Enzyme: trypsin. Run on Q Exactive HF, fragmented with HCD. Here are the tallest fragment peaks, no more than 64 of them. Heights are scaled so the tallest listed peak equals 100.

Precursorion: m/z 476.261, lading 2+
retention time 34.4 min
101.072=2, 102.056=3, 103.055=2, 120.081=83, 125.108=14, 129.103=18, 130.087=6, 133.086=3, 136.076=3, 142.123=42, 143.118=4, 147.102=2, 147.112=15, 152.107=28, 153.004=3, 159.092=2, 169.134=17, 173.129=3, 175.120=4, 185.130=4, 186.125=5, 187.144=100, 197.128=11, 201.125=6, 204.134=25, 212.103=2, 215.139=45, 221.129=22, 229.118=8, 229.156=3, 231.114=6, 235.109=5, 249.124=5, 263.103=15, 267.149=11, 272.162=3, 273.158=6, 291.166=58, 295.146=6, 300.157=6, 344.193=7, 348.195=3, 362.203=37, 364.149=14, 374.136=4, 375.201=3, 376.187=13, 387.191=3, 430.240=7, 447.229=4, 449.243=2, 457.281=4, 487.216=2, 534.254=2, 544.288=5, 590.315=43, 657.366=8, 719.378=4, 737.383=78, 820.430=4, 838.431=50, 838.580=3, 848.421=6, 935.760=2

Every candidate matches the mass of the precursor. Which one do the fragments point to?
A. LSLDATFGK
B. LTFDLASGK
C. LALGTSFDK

Choice B, LTFDLASGK.

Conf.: confident
Ion assignments: F immonium (120.081), y1-H2O (129.103), y1-NH3 (130.087), y1 (147.112), internal-LA (185.130), y2-H2O (186.125), a2 (187.144), b2-H2O (197.128), internal-DL-CO (201.125), y2 (204.134), b2 (215.139), internal-TF-CO (221.129), internal-DL (229.118), internal-TF-H2O (231.114), internal-FD-CO (235.109), internal-TF (249.124), internal-FD (263.103), internal-LAS (272.162), y3-H2O (273.158), y3 (291.166), internal-DLA (300.157), b3-H2O (344.193), internal-TFD (364.149), internal-FDL (376.187), y5-H2O (457.281), b5 (590.315), y7-H2O (719.378), y7 (737.383), y8 (838.431)